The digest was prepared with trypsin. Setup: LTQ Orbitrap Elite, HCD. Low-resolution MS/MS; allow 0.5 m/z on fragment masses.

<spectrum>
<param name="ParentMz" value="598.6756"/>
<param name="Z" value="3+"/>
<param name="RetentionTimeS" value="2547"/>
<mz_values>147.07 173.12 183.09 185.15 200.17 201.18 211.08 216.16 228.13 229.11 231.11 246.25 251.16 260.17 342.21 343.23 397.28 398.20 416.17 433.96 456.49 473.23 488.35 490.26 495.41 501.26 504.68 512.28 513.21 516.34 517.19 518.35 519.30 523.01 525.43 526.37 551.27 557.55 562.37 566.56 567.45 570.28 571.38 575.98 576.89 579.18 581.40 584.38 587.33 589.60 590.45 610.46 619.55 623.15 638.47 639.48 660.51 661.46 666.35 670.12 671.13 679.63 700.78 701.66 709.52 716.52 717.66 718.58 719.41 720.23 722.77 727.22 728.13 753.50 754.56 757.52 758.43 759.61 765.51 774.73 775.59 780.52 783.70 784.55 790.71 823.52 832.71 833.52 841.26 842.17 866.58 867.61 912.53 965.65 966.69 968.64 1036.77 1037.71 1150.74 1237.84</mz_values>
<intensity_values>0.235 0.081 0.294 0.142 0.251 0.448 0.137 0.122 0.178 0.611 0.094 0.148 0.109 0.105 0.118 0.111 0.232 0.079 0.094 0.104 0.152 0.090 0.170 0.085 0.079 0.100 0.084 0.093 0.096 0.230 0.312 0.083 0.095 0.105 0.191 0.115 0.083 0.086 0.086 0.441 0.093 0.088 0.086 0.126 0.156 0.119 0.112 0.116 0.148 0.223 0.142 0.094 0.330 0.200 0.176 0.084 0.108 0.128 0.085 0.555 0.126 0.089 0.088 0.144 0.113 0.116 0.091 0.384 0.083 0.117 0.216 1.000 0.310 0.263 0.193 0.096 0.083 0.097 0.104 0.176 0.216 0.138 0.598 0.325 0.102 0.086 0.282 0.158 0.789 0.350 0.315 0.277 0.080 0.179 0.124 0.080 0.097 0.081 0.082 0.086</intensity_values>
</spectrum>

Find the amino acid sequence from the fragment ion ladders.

The precursor ion at m/z 598.6756 carries charge 3+, so its neutral mass is 1793.005 Da.

y-ion series, C-terminus onward, starting at 19.018 (water plus a proton):
y1 147.07: +128.05 = K/Q
y2 260.17: +113.10 = L/I
y3 397.28: +137.11 = H
y4 525.43: +128.15 = K/Q
y5 638.47: +113.04 = L/I
y6 753.50: +115.03 = D
y7 866.58: +113.08 = L/I
y8 965.65: +99.07 = V
y9 1036.77: +71.12 = A
y10 1150.74: +113.97 = N
y11 1237.84: +87.10 = S
Spacing between the final y ion and MH+: 556.17 = a gap, left open

b series read N-terminus first; origin at a proton (1.007):
b2 229.11: +228.10 = a gap consistent with D + L/I, or E + V, or M + P, or N + N
b3 342.21: +113.10 = L/I

Across the two ladders, b 342.21 to the complement of y 1237.84: 214.97 = a gap consistent with K/Q + S, or N + T

Putting the steps together: [228.10 Da]L[214.97 Da]SNAVLDL(K/Q)HL(K/Q). This is not a full sequence. Read L as L or I.

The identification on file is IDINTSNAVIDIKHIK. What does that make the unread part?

228.10: ID, 228.111 by calculation
214.97: NT, 215.091 by calculation
Peptide mass: 1793.005 Da (calculated).

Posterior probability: 99%
Marked peaks:
- 147.07: y1
- 260.17: y2
- 397.28: y3
- 525.43: y4
- 638.47: y5
- 753.50: y6
- 866.58: y7
- 433.96: y7(2+)
- 965.65: y8
- 1036.77: y9
- 519.30: y9(2+)
- 1150.74: y10
- 575.98: y10(2+)
- 1237.84: y11
- 619.55: y11(2+)
- 670.12: y12(2+)
- 727.22: y13(2+)
- 783.70: y14(2+)
- 841.26: y15(2+)
- 229.11: b2
- 342.21: b3
- 211.08: b2-18
- 201.18: a2
- 398.20: y3 13C
- 639.48: y5 13C
- 966.69: y8 13C
- 1037.71: y9 13C